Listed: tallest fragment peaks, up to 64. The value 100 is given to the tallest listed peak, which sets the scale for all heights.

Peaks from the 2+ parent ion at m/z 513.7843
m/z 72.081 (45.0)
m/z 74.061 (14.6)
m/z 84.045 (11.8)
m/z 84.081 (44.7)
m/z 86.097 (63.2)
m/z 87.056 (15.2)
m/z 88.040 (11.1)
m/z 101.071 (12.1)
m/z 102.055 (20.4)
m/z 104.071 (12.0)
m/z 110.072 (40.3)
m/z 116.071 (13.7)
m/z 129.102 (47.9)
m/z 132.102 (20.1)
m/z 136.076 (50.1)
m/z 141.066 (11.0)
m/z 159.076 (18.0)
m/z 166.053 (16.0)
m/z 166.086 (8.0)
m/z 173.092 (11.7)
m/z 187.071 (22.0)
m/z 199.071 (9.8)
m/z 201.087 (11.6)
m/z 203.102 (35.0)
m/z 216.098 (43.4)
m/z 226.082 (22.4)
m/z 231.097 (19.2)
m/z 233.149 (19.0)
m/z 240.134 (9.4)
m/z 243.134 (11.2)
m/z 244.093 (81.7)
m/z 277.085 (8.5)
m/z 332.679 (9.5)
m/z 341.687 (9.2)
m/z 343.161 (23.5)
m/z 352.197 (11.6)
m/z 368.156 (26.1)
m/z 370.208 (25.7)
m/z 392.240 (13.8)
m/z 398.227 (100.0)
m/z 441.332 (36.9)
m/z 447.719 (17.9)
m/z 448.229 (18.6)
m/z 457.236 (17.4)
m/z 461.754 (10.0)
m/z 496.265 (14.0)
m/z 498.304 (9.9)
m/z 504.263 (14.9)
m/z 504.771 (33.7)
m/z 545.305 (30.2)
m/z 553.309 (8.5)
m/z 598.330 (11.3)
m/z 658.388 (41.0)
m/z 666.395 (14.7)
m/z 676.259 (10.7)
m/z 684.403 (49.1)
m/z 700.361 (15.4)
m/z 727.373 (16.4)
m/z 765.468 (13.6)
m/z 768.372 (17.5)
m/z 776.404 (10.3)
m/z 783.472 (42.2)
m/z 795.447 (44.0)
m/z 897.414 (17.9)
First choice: NEVSVKHTL
Certainty: 99%
PTMs: none
Chemical formula: C44H75N13O15
Precursor mass error: +3.4 ppm
Share of listed intensity explained: 43%
Backbone bonds with an ion: 6 of 8
Species: Homo sapiens
Neutral mass: 1025.554 Da
Residues whose order the peaks leave open: N1-E2, S4-V5
Interpreted peaks: 72.081 = imm. V, 74.061 = imm. T, 84.045 = imm. E-H2O, 84.081 = imm. K-NH3, 86.097 = imm. L/I, 87.056 = a1, 102.055 = imm. E, 110.072 = imm. H, 132.102 = y1, 216.098 = a2, 226.082 = b2-H2O, 233.149 = y2, 244.093 = b2, 343.161 = b3, 352.197 = y3-H2O, 370.208 = y3, 392.240 = y7^2+, 498.304 = y4, 666.395 = y6-H2O, 684.403 = y6, 765.468 = y7-H2O, 776.404 = b7-H2O, 783.472 = y7

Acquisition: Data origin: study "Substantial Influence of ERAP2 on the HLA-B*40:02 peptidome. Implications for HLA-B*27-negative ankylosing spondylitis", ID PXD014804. The biological material was derived from Homo sapiens. The sample: strain: HMy2.C1R transfected with HLA-B*40:02; material: B lymphoblastoid cells; extract: HLA class I-bound peptides (W6/32 immunoaffinity, acid elution). Protease digestion: not performed. The measurements used Q Exactive as the mass spectrometer and HCD for fragmentation.